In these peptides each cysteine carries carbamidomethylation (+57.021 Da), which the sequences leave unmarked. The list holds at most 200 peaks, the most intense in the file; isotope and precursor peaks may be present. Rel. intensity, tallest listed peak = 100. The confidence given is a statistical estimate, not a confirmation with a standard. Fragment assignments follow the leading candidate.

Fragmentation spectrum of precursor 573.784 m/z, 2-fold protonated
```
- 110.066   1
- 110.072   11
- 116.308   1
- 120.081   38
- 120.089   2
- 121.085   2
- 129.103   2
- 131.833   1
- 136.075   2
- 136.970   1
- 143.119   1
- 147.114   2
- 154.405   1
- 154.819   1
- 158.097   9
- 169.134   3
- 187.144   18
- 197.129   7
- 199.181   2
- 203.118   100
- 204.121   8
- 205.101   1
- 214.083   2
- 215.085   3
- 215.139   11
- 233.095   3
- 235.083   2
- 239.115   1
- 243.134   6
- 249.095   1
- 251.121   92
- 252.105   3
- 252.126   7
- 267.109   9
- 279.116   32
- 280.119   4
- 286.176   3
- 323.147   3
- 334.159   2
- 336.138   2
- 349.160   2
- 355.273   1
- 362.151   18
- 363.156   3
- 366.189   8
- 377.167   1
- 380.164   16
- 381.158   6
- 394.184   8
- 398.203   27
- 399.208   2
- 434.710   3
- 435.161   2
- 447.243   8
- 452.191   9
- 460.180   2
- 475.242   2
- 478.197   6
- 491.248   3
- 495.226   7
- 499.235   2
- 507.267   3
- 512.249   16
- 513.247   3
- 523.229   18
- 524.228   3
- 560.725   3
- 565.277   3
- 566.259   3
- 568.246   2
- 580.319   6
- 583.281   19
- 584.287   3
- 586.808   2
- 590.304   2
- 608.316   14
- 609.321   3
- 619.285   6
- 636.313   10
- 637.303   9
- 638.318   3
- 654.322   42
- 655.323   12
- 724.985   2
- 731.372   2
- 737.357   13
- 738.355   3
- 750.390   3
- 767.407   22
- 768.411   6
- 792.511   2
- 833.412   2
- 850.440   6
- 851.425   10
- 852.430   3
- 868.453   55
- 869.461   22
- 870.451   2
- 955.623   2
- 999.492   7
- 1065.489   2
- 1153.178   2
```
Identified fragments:
398.203	y3
512.249	y4
583.281	y5
654.322	y6
767.407	y7
868.453	y8
999.492	y9
279.116	b2
380.164	b3
243.134	y2-H2O
566.259	y5-NH3
636.313	y6-H2O
850.440	y8-H2O
851.425	y8-NH3
491.248	y9-H2O 2+
362.151	b3-H2O
475.242	b4-H2O
434.710	b8-H2O 2+
499.235	b9-H2O 2+
251.121	a2
565.277	parent-NH3 2+
187.144	int TL-CO
197.129	int TL-H2O
205.101	int MT-CO
215.085	int MT-H2O
215.139	int TL
233.095	int MT
239.115	int HE-CO
267.109	int HE
286.176	int TLA
323.147	int ANH
394.184	int AANH
452.191	int ANHE
110.072	immonium H
120.081	immonium F
121.085	immonium F 13C
252.126	a2 13C
280.119	b2 13C
363.156	b3-H2O 13C
399.208	y3 13C
584.287	y5 13C
655.323	y6 13C
768.411	y7 13C
852.430	y8-NH3 13C
869.461	y8 13C
Proposed peptide: FMTLAANHEL
Probability correct: 99%
Formula: C51H79N13O15S; Monoisotopic mass: 1145.5539 Da; Share of listed intensity explained: 66%; Protein's organism: Homo sapiens; Observed mass: 1145.553 Da; Residues whose order the peaks leave open: H8-L10

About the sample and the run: The sample material stems from Homo sapiens. The technique used to fragment the peptides was HCD.